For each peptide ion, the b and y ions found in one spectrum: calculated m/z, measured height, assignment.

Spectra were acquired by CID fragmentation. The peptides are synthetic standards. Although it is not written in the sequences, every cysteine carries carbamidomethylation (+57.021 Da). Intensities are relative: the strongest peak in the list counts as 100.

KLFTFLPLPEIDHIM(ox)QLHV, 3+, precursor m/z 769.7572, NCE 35
730.882 ... 100% [y12(2+)]
1033.543 ... 75% [y17(2+)]
1027.063 ... 60% [b17(2+)]
779.408 ... 54% [y13(2+)]
674.340 ... 48% [y11(2+)]
1090.085 ... 45% [y18(2+)]
960.592 ... 43% [b8]
835.950 ... 40% [y14(2+)]
750.455 ... 37% [b6]
909.485 ... 25% [y15(2+)]
970.521 ... 17% [b16(2+)]
960.008 ... 14% [y16(2+)]
643.323 ... 14% [y5]
1347.673 ... 13% [y11]
637.371 ... 12% [b5]
1008.493 ... 10% [y8]
893.466 ... 10% [y7]
447.237 ... 9% [y7(2+)]
1557.809 ... 9% [y13]
906.492 ... 9% [b15(2+)]
776.432 ... 9% [b13(2+)]
832.974 ... 9% [b14(2+)]
756.407 ... 8% [y6]
255.145 ... 8% [y2]
1095.593 ... 8% [b18(2+)]
561.292 ... 7% [y9(2+)]
625.814 ... 6% [y10(2+)]
1186.687 ... 5% [b10]
389.255 ... 5% [b3]
1414.798 ... 5% [b12]
1057.644 ... 4% [b9]
490.302 ... 4% [b4]
1121.577 ... 3% [y9]
847.508 ... 3% [b7]
496.288 ... 3% [y4]
424.257 ... 3% [b7(2+)]
504.750 ... 2% [y8(2+)]
242.186 ... 2% [b2]
529.326 ... 2% [b9(2+)]
368.229 ... 2% [y3]
1250.620 ... 2% [y10]
650.389 ... 2% [b11(2+)]
1299.771 ... 1% [b11]
1460.757 ... 1% [y12]
1811.976 ... 1% [b15]
1664.941 ... 1% [b14]
322.165 ... 1% [y5(2+)]
319.189 ... 1% [b5(2+)]
1551.857 ... 1% [b13]
1670.893 ... 1% [y14]
1817.962 ... 1% [y15]

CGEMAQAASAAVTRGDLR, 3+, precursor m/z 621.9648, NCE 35
759.396 ... 100% [y15(2+)]
693.876 ... 93% [y14(2+)]
658.357 ... 64% [y13(2+)]
288.203 ... 59% [y2]
788.846 ... 52% [b16(2+)]
823.918 ... 49% [y16(2+)]
594.328 ... 37% [y12(2+)]
347.102 ... 34% [b3]
558.810 ... 16% [y11(2+)]
478.142 ... 12% [b4]
523.291 ... 12% [y10(2+)]
616.353 ... 10% [y5]
549.180 ... 10% [b5]
819.312 ... 10% [b8]
218.059 ... 7% [b2]
748.275 ... 6% [b7]
677.238 ... 6% [b6]
460.251 ... 4% [y4]
845.388 ... 3% [b17(2+)]
702.822 ... 3% [b14(2+)]
731.332 ... 3% [b15(2+)]
359.204 ... 2% [y6(2+)]
1147.487 ... 2% [b12]
816.469 ... 2% [y7]
717.400 ... 2% [y6]
906.344 ... 2% [b9]
887.506 ... 2% [y8]
444.257 ... 1% [y8(2+)]
1048.419 ... 1% [b11]
408.738 ... 1% [y7(2+)]
403.230 ... 1% [y3]
175.119 ... 1% [y1]
977.382 ... 1% [b10]
958.543 ... 1% [y9]
1248.535 ... 1% [b13]
1116.612 ... 1% [y11]
202.119 ... 1% [y3(2+)]

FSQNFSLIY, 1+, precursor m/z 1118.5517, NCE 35
937.478 ... 100% [b8]
824.394 ... 30% [b7]
624.278 ... 14% [b5]
884.451 ... 5% [y7]
477.209 ... 5% [b4]
642.350 ... 4% [y5]
711.310 ... 3% [b6]
756.393 ... 2% [y6]
495.281 ... 1% [y4]
363.166 ... 1% [b3]
971.483 ... 1% [y8]
408.249 ... 1% [y3]

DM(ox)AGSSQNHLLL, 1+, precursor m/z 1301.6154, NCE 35
1170.521 ... 100% [b11]
1057.437 ... 72% [b10]
1186.589 ... 39% [y11]
944.353 ... 25% [b9]
1039.553 ... 17% [y10]
968.516 ... 8% [y9]
824.462 ... 4% [y7]
609.372 ... 4% [y5]
807.294 ... 3% [b8]
495.329 ... 2% [y4]
911.495 ... 2% [y8]
693.251 ... 2% [b7]
737.430 ... 1% [y6]
478.160 ... 1% [b5]
565.192 ... 1% [b6]
391.128 ... 1% [b4]

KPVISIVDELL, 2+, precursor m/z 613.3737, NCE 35
547.826 ... 100% [b10(2+)]
981.562 ... 59% [b9]
491.284 ... 23% [b9(2+)]
1094.646 ... 23% [b10]
737.492 ... 23% [b7]
438.307 ... 19% [b4]
525.340 ... 18% [b5]
489.255 ... 17% [y4]
245.186 ... 15% [y2]
638.424 ... 15% [b6]
852.519 ... 9% [b8]
588.324 ... 6% [y5]
788.440 ... 6% [y7]
325.223 ... 4% [b3]
426.763 ... 3% [b8(2+)]
901.524 ... 2% [y8]
374.229 ... 2% [y3]
701.408 ... 2% [y6]
226.155 ... 1% [b2]
369.250 ... 1% [b7(2+)]
1000.592 ... 1% [y9]
1097.645 ... 1% [y10]
319.715 ... 1% [b6(2+)]
263.173 ... 1% [b5(2+)]

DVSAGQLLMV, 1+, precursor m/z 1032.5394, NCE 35
915.460 ... 100% [b9]
784.420 ... 68% [b8]
671.336 ... 21% [b7]
818.444 ... 12% [y8]
731.412 ... 6% [y7]
558.252 ... 3% [b6]
660.375 ... 3% [y6]
917.512 ... 1% [y9]
603.353 ... 1% [y5]
475.295 ... 1% [y4]
430.193 ... 1% [b5]
373.172 ... 1% [b4]
362.211 ... 1% [y3]
302.135 ... 1% [b3]

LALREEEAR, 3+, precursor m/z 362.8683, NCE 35
451.738 ... 100% [y7(2+)]
487.257 ... 27% [y8(2+)]
185.128 ... 8% [b2]
395.196 ... 6% [y6(2+)]
356.703 ... 4% [b6(2+)]
246.156 ... 2% [y2]
375.199 ... 1% [y3]
421.224 ... 1% [b7(2+)]
175.119 ... 1% [y1]
227.660 ... 1% [b4(2+)]
504.241 ... 1% [y4]
292.182 ... 1% [b5(2+)]
298.213 ... 1% [b3]
454.314 ... 1% [b4]
633.284 ... 1% [y5]
583.356 ... 1% [b5]
317.146 ... 1% [y5(2+)]
712.399 ... 1% [b6]
789.385 ... 1% [y6]
188.103 ... 1% [y3(2+)]

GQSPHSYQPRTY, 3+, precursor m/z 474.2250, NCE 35
618.294 ... 100% [y10(2+)]
574.778 ... 39% [y9(2+)]
536.283 ... 37% [y4]
526.251 ... 23% [y8(2+)]
186.087 ... 16% [b2]
443.196 ... 12% [b8(2+)]
457.722 ... 4% [y7(2+)]
268.645 ... 4% [y4(2+)]
370.172 ... 4% [b4]
664.341 ... 4% [y5]
620.297 ... 4% [b11(2+)]
273.119 ... 3% [b3]
379.167 ... 3% [b7(2+)]
182.081 ... 2% [y1]
414.206 ... 2% [y6(2+)]
439.230 ... 1% [y3]
332.674 ... 1% [y5(2+)]
569.773 ... 1% [b10(2+)]
914.437 ... 1% [y7]
491.723 ... 1% [b9(2+)]
757.326 ... 1% [b7]
885.385 ... 1% [b8]
827.405 ... 1% [y6]
254.119 ... 1% [b5(2+)]
283.129 ... 1% [y2]
682.323 ... 1% [y11(2+)]
594.263 ... 1% [b6]
507.231 ... 1% [b5]
220.119 ... 1% [y3(2+)]
1051.496 ... 1% [y8]
982.438 ... 1% [b9]

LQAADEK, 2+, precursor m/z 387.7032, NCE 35
533.257 ... 100% [y5]
242.150 ... 55% [b2]
276.155 ... 36% [y2]
499.251 ... 28% [b5]
462.219 ... 16% [y4]
313.187 ... 13% [b3]
331.161 ... 7% [y6(2+)]
628.294 ... 6% [b6]
661.315 ... 5% [y6]
147.113 ... 3% [y1]
267.132 ... 1% [y5(2+)]